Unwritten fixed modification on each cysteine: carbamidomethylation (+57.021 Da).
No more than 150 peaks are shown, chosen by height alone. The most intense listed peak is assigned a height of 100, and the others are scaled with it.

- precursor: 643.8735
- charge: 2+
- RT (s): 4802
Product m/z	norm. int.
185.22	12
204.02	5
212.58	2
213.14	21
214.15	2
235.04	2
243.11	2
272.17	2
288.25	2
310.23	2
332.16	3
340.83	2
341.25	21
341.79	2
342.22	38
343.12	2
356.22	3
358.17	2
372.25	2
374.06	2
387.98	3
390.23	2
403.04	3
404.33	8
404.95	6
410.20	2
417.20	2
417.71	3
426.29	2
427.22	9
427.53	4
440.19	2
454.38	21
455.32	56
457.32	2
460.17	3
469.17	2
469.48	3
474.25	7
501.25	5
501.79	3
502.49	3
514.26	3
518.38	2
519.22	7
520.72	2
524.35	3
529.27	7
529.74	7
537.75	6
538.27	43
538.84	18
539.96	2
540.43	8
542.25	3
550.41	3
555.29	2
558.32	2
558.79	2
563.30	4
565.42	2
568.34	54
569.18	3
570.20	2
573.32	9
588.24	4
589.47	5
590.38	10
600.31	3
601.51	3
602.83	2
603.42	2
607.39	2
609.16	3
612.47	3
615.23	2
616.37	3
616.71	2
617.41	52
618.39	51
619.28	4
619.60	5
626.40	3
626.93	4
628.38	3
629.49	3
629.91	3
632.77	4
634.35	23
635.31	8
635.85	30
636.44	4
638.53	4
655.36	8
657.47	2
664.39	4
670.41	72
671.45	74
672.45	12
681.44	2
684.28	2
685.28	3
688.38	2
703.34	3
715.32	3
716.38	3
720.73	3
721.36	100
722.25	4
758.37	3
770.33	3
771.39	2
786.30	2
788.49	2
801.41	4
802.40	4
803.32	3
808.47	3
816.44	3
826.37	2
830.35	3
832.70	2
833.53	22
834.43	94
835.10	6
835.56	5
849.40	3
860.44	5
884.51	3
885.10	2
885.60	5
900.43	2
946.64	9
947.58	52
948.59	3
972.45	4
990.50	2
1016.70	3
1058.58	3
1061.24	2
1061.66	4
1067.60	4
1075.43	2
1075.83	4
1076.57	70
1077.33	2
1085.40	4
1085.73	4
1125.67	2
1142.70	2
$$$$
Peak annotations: 185.22 = a2 | 213.14 = b2 | 332.16 = y3 | 341.25 = b3 | 454.38 = b4 | 538.27 = y10 2+ | 573.32 = y6 | 617.41 = b5 | 635.85 = precursor-NH3 2+ | 670.41 = y7 | 816.44 = y8-NH3 | 833.53 = y8 | 884.51 = b8 | 946.64 = y9
Possible peptides:
  LVQLYPGLANAK (prob. 99%)
Formula: C60H99N15O16
Calculated mass: 1285.7394 Da
Error: -5.4 ppm
Intensity explained: 23%
Bonds covered: 7 of 11
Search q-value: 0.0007

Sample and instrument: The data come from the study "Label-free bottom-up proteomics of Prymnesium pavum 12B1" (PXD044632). The sample originates from Prymnesium parvum. Conditions of this sample: strain: 12B1; material: lyophilized cell pellet; extract: tryptic peptides (urea/SDS lysate). Proteins were cut into peptides with trypsin. Instrument = Orbitrap Fusion; fragmentation = CID. Expect fragment mass errors of up to 0.5 m/z.